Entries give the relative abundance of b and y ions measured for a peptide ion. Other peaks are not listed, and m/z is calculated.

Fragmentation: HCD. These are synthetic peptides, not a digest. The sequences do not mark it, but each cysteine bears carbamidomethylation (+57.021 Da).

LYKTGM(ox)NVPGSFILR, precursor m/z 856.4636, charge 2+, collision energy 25
• m/z 506.297, rel 17, ann b4
• m/z 718.390, rel 58, ann y13(2+)
• m/z 789.462, rel 100, ann y7
• m/z 799.922, rel 8, ann y14(2+)
• m/z 888.530, rel 8, ann y8
• m/z 923.466, rel 25, ann b8
• m/z 1002.573, rel 8, ann y9
• m/z 1206.630, rel 17, ann y11
• m/z 1307.678, rel 25, ann y12

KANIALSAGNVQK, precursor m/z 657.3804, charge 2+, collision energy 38
• m/z 147.113, rel 56, ann y1
• m/z 200.139, rel 100, ann b2
• m/z 275.171, rel 78, ann y2
• m/z 314.182, rel 69, ann b3
• m/z 349.713, rel 3, ann b7(2+)
• m/z 374.240, rel 50, ann y3
• m/z 413.743, rel 3, ann b9(2+)
• m/z 427.266, rel 44, ann b4
• m/z 488.283, rel 25, ann y4
• m/z 498.303, rel 53, ann b5
• m/z 520.298, rel 6, ann b11(2+)
• m/z 545.304, rel 58, ann y5
• m/z 611.388, rel 44, ann b6
• m/z 616.341, rel 47, ann y6
• m/z 698.420, rel 19, ann b7
• m/z 703.373, rel 83, ann y7
• m/z 769.457, rel 11, ann b8
• m/z 816.457, rel 53, ann y8
• m/z 826.478, rel 31, ann b9
• m/z 887.495, rel 75, ann y9
• m/z 940.521, rel 58, ann b10
• m/z 1000.579, rel 14, ann y10
• m/z 1039.589, rel 11, ann b11
• m/z 1114.621, rel 14, ann y11
• m/z 1185.659, rel 11, ann y12

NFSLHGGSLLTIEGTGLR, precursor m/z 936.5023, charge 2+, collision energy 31
• m/z 175.119, rel 6, ann y1
• m/z 262.119, rel 24, ann b2
• m/z 288.203, rel 1, ann y2
• m/z 349.151, rel 9, ann b3
• m/z 503.294, rel 16, ann y5
• m/z 599.294, rel 11, ann b5
• m/z 632.336, rel 6, ann y6
• m/z 656.315, rel 6, ann b6
• m/z 705.889, rel 68, ann y14(2+)
• m/z 713.337, rel 3, ann b7
• m/z 745.420, rel 6, ann y7
• m/z 762.431, rel 8, ann y15(2+)
• m/z 800.369, rel 3, ann b8
• m/z 805.947, rel 13, ann y16(2+)
• m/z 846.468, rel 18, ann y8
• m/z 879.481, rel 6, ann y17(2+)
• m/z 913.453, rel 3, ann b9
• m/z 959.552, rel 15, ann y9
• m/z 1026.537, rel 4, ann b10
• m/z 1072.636, rel 8, ann y10
• m/z 1159.668, rel 9, ann y11
• m/z 1216.690, rel 27, ann y12
• m/z 1273.711, rel 100, ann y13
• m/z 1369.711, rel 3, ann b13
• m/z 1410.770, rel 46, ann y14
• m/z 1523.854, rel 5, ann y15
• m/z 1610.886, rel 4, ann y16

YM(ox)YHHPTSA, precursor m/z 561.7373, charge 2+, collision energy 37
• m/z 177.087, rel 66, ann y2
• m/z 278.135, rel 25, ann y3
• m/z 311.106, rel 68, ann b2
• m/z 374.647, rel 12, ann b5(2+)
• m/z 375.187, rel 100, ann y4
• m/z 473.697, rel 11, ann b7(2+)
• m/z 474.169, rel 18, ann b3
• m/z 480.206, rel 13, ann y8(2+)
• m/z 512.246, rel 54, ann y5
• m/z 611.228, rel 48, ann b4
• m/z 649.305, rel 34, ann y6
• m/z 748.287, rel 63, ann b5
• m/z 812.369, rel 44, ann y7
• m/z 959.404, rel 15, ann y8

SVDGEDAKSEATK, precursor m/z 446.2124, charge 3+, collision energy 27
• m/z 147.113, rel 4, ann y1
• m/z 187.108, rel 11, ann b2
• m/z 248.160, rel 2, ann y2
• m/z 319.198, rel 2, ann y3
• m/z 367.706, rel 4, ann y7(2+)
• m/z 425.219, rel 3, ann y8(2+)
• m/z 489.741, rel 2, ann y9(2+)
• m/z 518.251, rel 20, ann y10(2+)
• m/z 535.272, rel 5, ann y5
• m/z 575.765, rel 100, ann y11(2+)
• m/z 625.299, rel 4, ann y12(2+)
• m/z 663.367, rel 3, ann y6
• m/z 734.404, rel 3, ann y7
• m/z 849.431, rel 3, ann y8

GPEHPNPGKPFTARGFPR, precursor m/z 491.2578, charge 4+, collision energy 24
• m/z 155.081, rel 7, ann b2
• m/z 284.124, rel 3, ann b3
• m/z 316.643, rel 2, ann b6(2+)
• m/z 350.194, rel 15, ann y9(3+)
• m/z 365.169, rel 1, ann b7(2+)
• m/z 393.680, rel 3, ann b8(2+)
• m/z 421.183, rel 8, ann b4
• m/z 444.251, rel 10, ann y12(3+)
• m/z 457.728, rel 12, ann b9(2+)
• m/z 476.262, rel 5, ann y4
• m/z 482.265, rel 9, ann y13(3+)
• m/z 514.616, rel 36, ann y14(3+)
• m/z 524.788, rel 100, ann y9(2+)
• m/z 560.302, rel 23, ann y15(3+)
• m/z 588.835, rel 6, ann y10(2+)
• m/z 603.317, rel 19, ann y16(3+)
• m/z 617.346, rel 4, ann y11(2+)
• m/z 630.312, rel 3, ann b12(2+)
• m/z 632.279, rel 9, ann b6
• m/z 665.873, rel 11, ann y12(2+)
• m/z 771.420, rel 4, ann y14(2+)
• m/z 786.353, rel 15, ann b8
• m/z 914.448, rel 3, ann b9

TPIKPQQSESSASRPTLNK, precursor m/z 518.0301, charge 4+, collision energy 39
• m/z 131.081, rel 6, ann y2(2+)
• m/z 147.113, rel 98, ann y1
• m/z 199.108, rel 88, ann b2
• m/z 261.156, rel 48, ann y2
• m/z 312.192, rel 20, ann b3
• m/z 397.211, rel 66, ann y11(3+)
• m/z 487.275, rel 23, ann y9(2+)
• m/z 530.791, rel 49, ann y10(2+)
• m/z 532.278, rel 9, ann b15(3+)
• m/z 543.945, rel 31, ann y15(3+)
• m/z 572.340, rel 29, ann y5
• m/z 586.643, rel 38, ann y16(3+)
• m/z 595.312, rel 28, ann y11(2+)
• m/z 638.828, rel 48, ann y12(2+)
• m/z 665.398, rel 8, ann b6
• m/z 671.336, rel 8, ann b13(2+)
• m/z 702.857, rel 8, ann y13(2+)
• m/z 749.386, rel 26, ann b14(2+)
• m/z 797.913, rel 48, ann b15(2+)
• m/z 815.413, rel 100, ann y15(2+)
• m/z 886.510, rel 28, ann y8
• m/z 973.543, rel 25, ann y9
• m/z 1060.575, rel 46, ann y10
• m/z 1189.617, rel 8, ann y11
• m/z 1276.649, rel 32, ann y12
• m/z 1404.708, rel 20, ann y13

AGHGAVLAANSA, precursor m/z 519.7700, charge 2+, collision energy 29
• m/z 129.066, rel 11, ann b2
• m/z 177.087, rel 64, ann y2
• m/z 266.125, rel 12, ann b3
• m/z 291.130, rel 18, ann y3
• m/z 339.190, rel 20, ann b8(2+)
• m/z 374.709, rel 17, ann b9(2+)
• m/z 394.183, rel 21, ann b5
• m/z 431.730, rel 21, ann b10(2+)
• m/z 475.246, rel 53, ann b11(2+)
• m/z 493.252, rel 48, ann b6
• m/z 606.336, rel 51, ann b7
• m/z 677.373, rel 100, ann b8
• m/z 748.410, rel 73, ann b9
• m/z 862.453, rel 47, ann b10

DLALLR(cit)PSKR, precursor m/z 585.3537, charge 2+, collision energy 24
• m/z 175.119, rel 12, ann y1
• m/z 229.118, rel 33, ann b2
• m/z 300.155, rel 89, ann b3
• m/z 303.214, rel 3, ann y2
• m/z 342.208, rel 1, ann b6(2+)
• m/z 379.238, rel 8, ann y6(2+)
• m/z 413.239, rel 73, ann b4
• m/z 435.780, rel 45, ann y7(2+)
• m/z 471.298, rel 65, ann y8(2+)
• m/z 487.299, rel 100, ann y4
• m/z 526.324, rel 43, ann b5
• m/z 527.840, rel 28, ann y9(2+)
• m/z 644.384, rel 57, ann y5
• m/z 683.409, rel 5, ann b6
• m/z 757.468, rel 68, ann y6
• m/z 870.552, rel 24, ann y7
• m/z 941.589, rel 21, ann y8

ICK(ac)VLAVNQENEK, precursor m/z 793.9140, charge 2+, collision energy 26
• m/z 147.113, rel 3, ann y1
• m/z 274.122, rel 21, ann b2
• m/z 276.155, rel 1, ann y2
• m/z 390.198, rel 8, ann y3
• m/z 444.228, rel 66, ann b3
• m/z 519.241, rel 5, ann y4
• m/z 543.296, rel 43, ann b4
• m/z 647.299, rel 6, ann y5
• m/z 656.380, rel 14, ann b5
• m/z 657.357, rel 9, ann y11(2+)
• m/z 727.417, rel 13, ann b6
• m/z 737.372, rel 25, ann y12(2+)
• m/z 761.342, rel 44, ann y6
• m/z 826.486, rel 8, ann b7
• m/z 860.411, rel 39, ann y7
• m/z 931.448, rel 70, ann y8
• m/z 940.528, rel 1, ann b8
• m/z 1044.532, rel 100, ann y9
• m/z 1143.600, rel 53, ann y10
• m/z 1313.706, rel 38, ann y11

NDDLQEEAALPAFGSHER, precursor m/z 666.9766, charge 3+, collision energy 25
• m/z 230.077, rel 30, ann b2
• m/z 345.104, rel 32, ann b3
• m/z 366.675, rel 3, ann y6(2+)
• m/z 450.720, rel 60, ann y8(2+)
• m/z 458.188, rel 17, ann b4
• m/z 507.262, rel 9, ann y9(2+)
• m/z 528.253, rel 1, ann y4
• m/z 542.780, rel 6, ann y10(2+)
• m/z 578.299, rel 8, ann y11(2+)
• m/z 585.274, rel 12, ann y5
• m/z 586.247, rel 5, ann b5
• m/z 642.820, rel 15, ann y12(2+)
• m/z 707.341, rel 28, ann y13(2+)
• m/z 715.289, rel 3, ann b6
• m/z 732.342, rel 12, ann y6
• m/z 771.371, rel 22, ann y14(2+)
• m/z 803.379, rel 6, ann y7
• m/z 827.913, rel 14, ann y15(2+)
• m/z 844.332, rel 3, ann b7
• m/z 885.426, rel 19, ann y16(2+)
• m/z 900.432, rel 100, ann y8
• m/z 915.369, rel 7, ann b8
• m/z 942.940, rel 3, ann y17(2+)
• m/z 986.406, rel 14, ann b9
• m/z 1013.516, rel 10, ann y9
• m/z 1084.553, rel 5, ann y10
• m/z 1099.490, rel 3, ann b10
• m/z 1155.591, rel 3, ann y11
• m/z 1284.633, rel 1, ann y12
• m/z 1414.649, rel 1, ann b13

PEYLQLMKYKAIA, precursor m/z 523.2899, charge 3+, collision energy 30
• m/z 203.139, rel 50, ann y2
• m/z 227.103, rel 100, ann b2
• m/z 390.166, rel 52, ann b3
• m/z 503.250, rel 32, ann b4
• m/z 565.334, rel 55, ann y5
• m/z 631.309, rel 51, ann b5
• m/z 647.847, rel 31, ann b10(2+)
• m/z 671.384, rel 89, ann y11(2+)
• m/z 683.365, rel 62, ann b11(2+)
• m/z 693.429, rel 34, ann y6
• m/z 735.905, rel 60, ann y12(2+)
• m/z 744.393, rel 46, ann b6
• m/z 824.470, rel 31, ann y7